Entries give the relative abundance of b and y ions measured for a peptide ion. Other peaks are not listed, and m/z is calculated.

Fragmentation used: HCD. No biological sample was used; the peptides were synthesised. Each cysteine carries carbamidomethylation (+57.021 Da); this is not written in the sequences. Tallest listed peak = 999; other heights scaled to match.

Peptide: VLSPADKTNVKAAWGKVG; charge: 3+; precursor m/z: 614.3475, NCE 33
175.108 260 y2
213.160 999 b2
300.192 260 b3
303.203 190 y3
360.224 220 y4
408.740 50 y8^2
515.296 100 y10^2
546.303 140 y5
565.819 30 y11^2
577.332 40 b11^2
617.341 140 y6
629.867 80 y12^2
687.380 150 y13^2
688.378 270 y7
711.404 40 b7
722.899 160 y14^2
771.425 629 y15^2
812.451 40 b8
814.941 689 y16^2
816.473 120 y8
833.967 40 b16^2
871.483 100 y17^2
915.541 40 y9
926.494 50 b9
1029.584 60 y10
1130.632 140 y11
1258.727 30 y12

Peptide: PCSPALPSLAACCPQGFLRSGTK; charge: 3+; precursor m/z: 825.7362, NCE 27
258.091 599 b2
345.123 457 b3
513.213 86 b5
545.804 86 y10^2
626.297 314 b6
741.353 57 y13^2
776.872 57 y14^2
810.381 29 b8
833.414 29 y15^2
865.489 57 y8
925.456 970 y17^2
981.998 171 y18^2
993.548 29 y9
994.503 29 b10
1017.517 86 y19^2
1066.043 999 y20^2
1090.600 171 y10
1109.559 885 y21^2
1189.574 171 y22^2
1250.631 57 y11
1410.662 57 y12
1481.699 57 y13

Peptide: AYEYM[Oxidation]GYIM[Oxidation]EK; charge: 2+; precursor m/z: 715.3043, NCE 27
147.113 80 y1
235.108 989 b2
276.155 120 y2
364.150 500 b3
423.191 450 y3
452.201 130 y7^2
527.214 110 b4
533.733 330 y8^2
536.275 340 y4
598.254 60 y9^2
674.249 60 b5
679.786 140 y10^2
699.338 130 y5
731.271 40 b6
756.360 999 y6
894.334 40 b7
903.395 589 y7
1007.418 30 b8
1066.458 699 y8
1195.501 420 y9

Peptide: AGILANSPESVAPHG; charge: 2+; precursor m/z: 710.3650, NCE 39
129.066 20 b2
213.098 679 y2
242.150 569 b3
310.151 999 y3
355.234 80 b4
381.188 300 y4
397.196 40 y8^2
426.271 20 b5
480.257 30 y5
567.289 100 y6
696.331 30 y7
793.384 150 y8
880.416 50 y9
994.459 40 y10
1065.496 40 y11

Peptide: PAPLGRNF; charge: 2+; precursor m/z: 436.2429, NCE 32
166.086 70 y1
169.097 260 b2
280.129 10 y2
352.198 430 y6^2
387.716 20 y7^2
493.252 410 y4
606.336 470 y5
703.389 999 y6
774.426 220 y7

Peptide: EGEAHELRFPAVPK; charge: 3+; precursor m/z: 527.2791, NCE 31
147.113 183 y1
187.071 61 b2
244.166 999 y2
256.166 12 y5^2
316.114 37 b3
343.234 24 y3
407.750 12 y7^2
464.292 146 y8^2
511.324 24 y5
524.210 37 b5
528.814 122 y9^2
535.257 61 b9^2
583.783 49 b10^2
597.343 219 y10^2
619.302 426 b11^2
632.862 183 y11^2
653.253 37 b6
658.392 37 y6
668.836 268 b12^2
697.383 61 y12^2
717.362 73 b13^2
725.894 85 y13^2
1237.596 37 b11

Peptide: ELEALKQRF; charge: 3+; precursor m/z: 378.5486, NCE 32
166.086 579 y1
243.134 60 b2
289.674 250 y4^2
322.187 160 y2
346.216 250 y5^2
381.735 310 y6^2
446.256 210 y7^2
450.246 949 y3
484.780 40 b8^2
578.341 999 y4
691.425 260 y5
762.462 130 y6

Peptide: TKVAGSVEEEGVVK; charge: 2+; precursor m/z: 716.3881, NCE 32
147.113 130 y1
230.150 689 b2
246.181 120 y2
329.218 490 b3
345.250 20 y3
400.255 180 b4
402.271 150 y4
457.277 30 b5
531.314 110 y5
544.309 20 b6
643.377 20 b7
660.356 120 y6
665.864 130 y13^2
789.399 170 y7
888.467 90 y8
901.463 20 b9
975.499 150 y9
1032.521 609 y10
1087.527 80 b11
1103.558 999 y11
1186.595 90 b12
1202.626 879 y12
1285.663 20 b13

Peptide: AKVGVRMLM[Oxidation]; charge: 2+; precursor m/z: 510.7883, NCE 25
166.053 140 y1
200.139 410 b2
279.137 20 y2
299.208 150 b3
411.222 20 y7^2
428.265 40 b8^2
455.298 20 b5
475.270 130 y8^2
566.279 50 y4
611.399 20 b6
665.347 50 y5
722.369 599 y6
742.439 20 b7
821.437 999 y7
855.523 80 b8